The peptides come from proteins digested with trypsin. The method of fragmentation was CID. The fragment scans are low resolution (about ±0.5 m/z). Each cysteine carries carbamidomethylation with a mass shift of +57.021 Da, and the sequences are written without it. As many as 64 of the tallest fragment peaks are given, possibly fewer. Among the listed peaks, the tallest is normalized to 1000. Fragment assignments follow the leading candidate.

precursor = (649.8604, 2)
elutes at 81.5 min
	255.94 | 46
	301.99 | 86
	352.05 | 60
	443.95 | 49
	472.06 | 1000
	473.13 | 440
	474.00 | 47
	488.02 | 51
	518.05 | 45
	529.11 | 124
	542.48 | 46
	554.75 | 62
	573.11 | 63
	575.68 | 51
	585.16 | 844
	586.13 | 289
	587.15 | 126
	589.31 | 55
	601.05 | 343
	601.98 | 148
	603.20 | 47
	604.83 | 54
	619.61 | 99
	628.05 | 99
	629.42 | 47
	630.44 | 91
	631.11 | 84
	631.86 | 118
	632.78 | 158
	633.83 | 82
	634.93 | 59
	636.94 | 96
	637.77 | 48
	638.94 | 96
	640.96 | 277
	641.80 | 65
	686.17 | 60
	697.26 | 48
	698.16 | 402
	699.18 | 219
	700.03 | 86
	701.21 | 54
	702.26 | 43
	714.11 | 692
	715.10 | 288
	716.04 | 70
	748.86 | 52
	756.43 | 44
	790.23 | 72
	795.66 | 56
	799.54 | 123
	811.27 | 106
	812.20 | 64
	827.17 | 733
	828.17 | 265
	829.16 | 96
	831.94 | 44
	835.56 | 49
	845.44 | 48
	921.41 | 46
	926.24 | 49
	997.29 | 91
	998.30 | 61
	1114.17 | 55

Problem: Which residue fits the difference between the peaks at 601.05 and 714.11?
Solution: It works out to 113.06, which fits leucine or isoleucine (L/I) (residue mass 113.08).

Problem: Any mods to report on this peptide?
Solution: Nope.

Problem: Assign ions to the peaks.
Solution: y4 at 472.06, y5 at 585.16, y6 at 698.16, y7 at 811.27, y9 at 997.29, b2 at 301.99, b4 at 488.02, b5 at 601.05, b6 at 714.11, b7 at 827.17, a5 at 573.11, a6 at 686.17, prec-H2O^2 at 640.96, y5+i at 586.13, b5+i at 601.98, y6+i at 699.18, b6+i at 715.10, y7+i at 812.20, b7+i at 828.17, y9+i at 998.30

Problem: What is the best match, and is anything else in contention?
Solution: {"DWADLIIPISR": "firm"}

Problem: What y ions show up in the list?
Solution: y4, y5, y6, y7 and y9.

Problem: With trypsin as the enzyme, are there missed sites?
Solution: No site was missed.

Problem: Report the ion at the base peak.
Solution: Assignment for m/z 472.06: y4, i.e. the last 4 residues (PISR), charge 1+.

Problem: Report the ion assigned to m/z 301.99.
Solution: You are looking at b2 at m/z 301.99, which corresponds to the first 2 residues (DW), charge 1+.